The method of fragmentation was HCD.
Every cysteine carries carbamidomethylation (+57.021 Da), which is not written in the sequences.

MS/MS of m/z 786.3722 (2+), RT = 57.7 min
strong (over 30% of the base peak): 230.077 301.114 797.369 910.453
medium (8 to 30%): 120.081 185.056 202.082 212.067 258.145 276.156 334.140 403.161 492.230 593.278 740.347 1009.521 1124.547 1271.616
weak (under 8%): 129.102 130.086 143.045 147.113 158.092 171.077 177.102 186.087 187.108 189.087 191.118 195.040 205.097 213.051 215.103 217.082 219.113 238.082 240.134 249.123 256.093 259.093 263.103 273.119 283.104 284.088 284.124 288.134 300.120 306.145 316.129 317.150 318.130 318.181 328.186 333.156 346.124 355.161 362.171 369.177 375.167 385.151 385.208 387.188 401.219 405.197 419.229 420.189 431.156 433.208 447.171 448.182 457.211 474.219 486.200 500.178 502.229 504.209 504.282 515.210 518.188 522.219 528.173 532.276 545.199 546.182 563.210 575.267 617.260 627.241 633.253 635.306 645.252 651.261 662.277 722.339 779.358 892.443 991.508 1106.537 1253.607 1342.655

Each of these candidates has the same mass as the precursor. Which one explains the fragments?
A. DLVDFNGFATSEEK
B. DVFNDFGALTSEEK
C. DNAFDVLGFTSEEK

Choose C, DNAFDVLGFTSEEK.

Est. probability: 99%
Matched peaks: 120.08 imm(F); 129.10 y1-H2O; 130.09 y1-NH3; 147.11 y1; 158.09 NA-CO internal; 171.08 TS-H2O internal; 177.10 GF-CO internal; 186.09 NA internal; 187.11 DV-CO internal; 189.09 TS internal; 191.12 AF-CO internal; 202.08 a2; 205.10 GF internal; 212.07 b2-H2O; 213.05 b2-NH3; 215.10 DV internal; 217.08 SE internal; 219.11 AF internal; 230.08 b2; 249.12 FT internal; 258.15 y2-H2O; 259.09 EE internal; 263.10 FD internal; 273.12 a3; 276.16 y2; 283.10 b3-H2O; 284.09 b3-NH3; 288.13 GFT-H2O internal; 300.12 TSE-H2O internal; 301.11 b3; 306.15 GFT internal; 318.13 TSE internal; 318.18 LGF internal; 328.19 DVL internal; 333.16 NAF internal; 334.14 AFD internal; 346.12 SEE internal; 362.17 FDV internal; 385.21 DVLG internal; 387.19 y3-H2O; 405.20 y3; 419.23 LGFT internal; 420.19 a4; 431.16 b4-NH3; 433.21 AFDV internal; 447.17 TSEE internal; 448.18 b4; 474.22 y4-H2O; 492.23 y4; 545.20 b5-H2O; 546.18 b5-NH3; 563.21 b5; 575.27 y5-H2O; 593.28 y5; 645.25 b6-NH3; 662.28 b6; 722.34 y6-H2O; 740.35 y6; 779.36 y7-H2O; 797.37 y7; 892.44 y8-H2O; 910.45 y8; 991.51 y9-H2O; 1009.52 y9; 1106.54 y10-H2O; 1124.55 y10; 1253.61 y11-H2O; 1271.62 y11; 1342.66 y12